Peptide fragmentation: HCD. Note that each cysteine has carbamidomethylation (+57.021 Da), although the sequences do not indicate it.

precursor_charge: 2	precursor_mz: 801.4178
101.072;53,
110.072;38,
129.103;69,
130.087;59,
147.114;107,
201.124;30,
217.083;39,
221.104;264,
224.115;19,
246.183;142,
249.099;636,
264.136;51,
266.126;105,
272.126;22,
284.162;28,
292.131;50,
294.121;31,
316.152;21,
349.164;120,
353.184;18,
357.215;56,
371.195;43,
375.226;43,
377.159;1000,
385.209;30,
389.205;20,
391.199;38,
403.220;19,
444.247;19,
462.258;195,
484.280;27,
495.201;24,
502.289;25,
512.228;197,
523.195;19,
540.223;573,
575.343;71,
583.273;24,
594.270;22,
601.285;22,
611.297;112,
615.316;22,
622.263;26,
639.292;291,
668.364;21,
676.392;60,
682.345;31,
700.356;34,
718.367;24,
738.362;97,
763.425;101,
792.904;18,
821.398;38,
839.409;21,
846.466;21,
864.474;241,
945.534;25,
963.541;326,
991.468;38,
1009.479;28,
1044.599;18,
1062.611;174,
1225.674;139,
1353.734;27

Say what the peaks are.
101.07 = imm Q | 110.07 = imm H | 129.10 = y1-H2O | 130.09 = y1-NH3 | 147.11 = y1 | 201.12 = internal VT | 217.08 = internal SE | 221.10 = a2 | 246.18 = y2 | 249.10 = b2 | 264.14 = internal QY-CO | 266.13 = internal HQ | 292.13 = internal QY | 316.15 = internal SEV | 349.16 = a3 | 357.22 = y3-H2O | 375.23 = y3 | 377.16 = b3 | 389.21 = internal VTST | 391.20 = internal QYV | 403.22 = internal TSTI | 444.25 = y4-H2O | 462.26 = y4 | 512.23 = a4 | 523.20 = b4-NH3 | 540.22 = b4 | 575.34 = y5 | 611.30 = a5 | 622.26 = b5-NH3 | 639.29 = b5 | 668.36 = y12-H2O^2 | 676.39 = y6 | 738.36 = b6 | 763.43 = y7 | 792.90 = p-NH3^2 | 821.40 = b7-H2O | 839.41 = b7 | 846.47 = y8-H2O | 864.47 = y8 | 945.53 = y9-H2O | 963.54 = y9 | 1009.48 = b9-H2O | 1044.60 = y10-H2O | 1062.61 = y10 | 1225.67 = y11 | 1353.73 = y12

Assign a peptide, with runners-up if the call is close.
1. (pyro)-QHQYVVTSTISEVK (99%)

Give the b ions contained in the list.
b2, b3, b4, b5, b6 and b7.